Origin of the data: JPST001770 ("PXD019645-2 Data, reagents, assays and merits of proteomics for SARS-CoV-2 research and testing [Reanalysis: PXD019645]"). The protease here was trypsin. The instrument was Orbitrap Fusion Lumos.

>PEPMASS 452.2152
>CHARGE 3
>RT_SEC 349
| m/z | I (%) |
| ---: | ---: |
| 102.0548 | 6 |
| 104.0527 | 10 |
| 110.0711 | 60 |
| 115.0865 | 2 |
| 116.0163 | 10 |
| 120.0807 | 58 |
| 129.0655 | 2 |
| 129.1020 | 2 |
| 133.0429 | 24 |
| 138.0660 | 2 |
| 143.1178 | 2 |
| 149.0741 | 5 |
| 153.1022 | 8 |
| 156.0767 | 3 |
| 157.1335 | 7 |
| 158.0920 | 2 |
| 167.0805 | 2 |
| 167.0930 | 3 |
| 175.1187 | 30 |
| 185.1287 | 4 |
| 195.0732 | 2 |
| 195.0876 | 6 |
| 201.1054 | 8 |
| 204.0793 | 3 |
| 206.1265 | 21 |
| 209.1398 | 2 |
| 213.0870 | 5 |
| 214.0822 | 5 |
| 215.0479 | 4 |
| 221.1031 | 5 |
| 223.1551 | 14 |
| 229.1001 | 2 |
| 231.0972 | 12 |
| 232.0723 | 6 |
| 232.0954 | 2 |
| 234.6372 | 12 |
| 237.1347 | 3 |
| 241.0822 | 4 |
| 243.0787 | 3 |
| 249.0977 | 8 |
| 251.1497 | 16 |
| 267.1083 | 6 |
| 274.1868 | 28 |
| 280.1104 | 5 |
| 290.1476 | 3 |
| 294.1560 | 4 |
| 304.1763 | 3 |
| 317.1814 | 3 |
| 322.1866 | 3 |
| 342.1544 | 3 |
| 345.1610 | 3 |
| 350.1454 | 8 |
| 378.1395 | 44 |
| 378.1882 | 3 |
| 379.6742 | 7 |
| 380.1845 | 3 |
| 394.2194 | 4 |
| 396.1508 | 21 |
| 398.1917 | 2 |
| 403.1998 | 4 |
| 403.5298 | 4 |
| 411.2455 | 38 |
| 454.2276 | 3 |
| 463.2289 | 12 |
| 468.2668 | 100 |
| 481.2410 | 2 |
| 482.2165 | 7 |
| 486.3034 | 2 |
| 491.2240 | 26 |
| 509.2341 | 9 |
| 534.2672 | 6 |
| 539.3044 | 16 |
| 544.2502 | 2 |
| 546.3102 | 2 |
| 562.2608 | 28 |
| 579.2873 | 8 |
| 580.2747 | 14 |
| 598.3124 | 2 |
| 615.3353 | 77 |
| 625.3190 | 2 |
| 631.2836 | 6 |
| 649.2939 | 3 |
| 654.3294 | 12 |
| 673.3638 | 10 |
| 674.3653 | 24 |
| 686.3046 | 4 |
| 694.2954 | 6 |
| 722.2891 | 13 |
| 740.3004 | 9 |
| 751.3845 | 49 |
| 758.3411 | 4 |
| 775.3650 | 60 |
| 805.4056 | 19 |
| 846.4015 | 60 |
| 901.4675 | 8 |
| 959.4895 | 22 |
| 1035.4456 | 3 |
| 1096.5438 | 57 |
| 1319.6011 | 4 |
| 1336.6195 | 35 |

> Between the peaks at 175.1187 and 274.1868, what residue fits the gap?
The difference is 99.0681, which corresponds to valine (V), residue mass 99.0684.

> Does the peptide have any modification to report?
Yes, namely carbamidomethylation on C6.

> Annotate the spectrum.
y1 +R 175.1187
y2 +V 274.1868
y3 +H 411.2455
y3++ 206.1265
y4 +G 468.2668
y4++ 234.6372
y5 +F 615.3353
y6 +C[Carbamidomethyl] 775.3650
y7 +A 846.4015
y8 +L 959.4895
y9 +H 1096.5438
b3 +EEH 396.1508
b4 +L 509.2341
b5 +A 580.2747
b6 +C[Carbamidomethyl] 740.3004
y1-NH3 158.0920
y3-NH3 394.2194
y5-NH3 598.3124
y6-NH3 758.3411
y6-NH3++ 379.6742
b2-H2O 241.0822
b3-H2O 378.1395
b4-H2O 491.2240
b5-H2O 562.2608
b6-H2O 722.2891
a1 102.0548
a2 231.0972
a4 481.2410
int. LA-CO 157.1335
int. GH-CO 167.0930
int. LA 185.1287
int. GH 195.0876
int. AC[Carbamidomethyl]-CO 204.0793
int. HV-CO 209.1398
int. HL-CO 223.1551
int. AC[Carbamidomethyl] 232.0723
int. HV 237.1347
int. EH-H2O 249.0977
int. HL 251.1497
int. EH 267.1083
int. GHV 294.1560
int. HLA 322.1866
int. FGH 342.1544
int. LAC[Carbamidomethyl] 345.1610
int. HLAC[Carbamidomethyl] 482.2165
imm(H) 110.0711
imm(F) 120.0807
imm(C(cam)) 133.0429

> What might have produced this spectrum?
EEHLAC[Carbamidomethyl]FGHVR (99%)

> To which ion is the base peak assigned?
m/z: 468.2668 | Ion: y4 | Description: the last 4 residues (GHVR), charge 1+

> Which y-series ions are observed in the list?
y1, y2, y3, y4, y5, y6, y7, y8 and y9.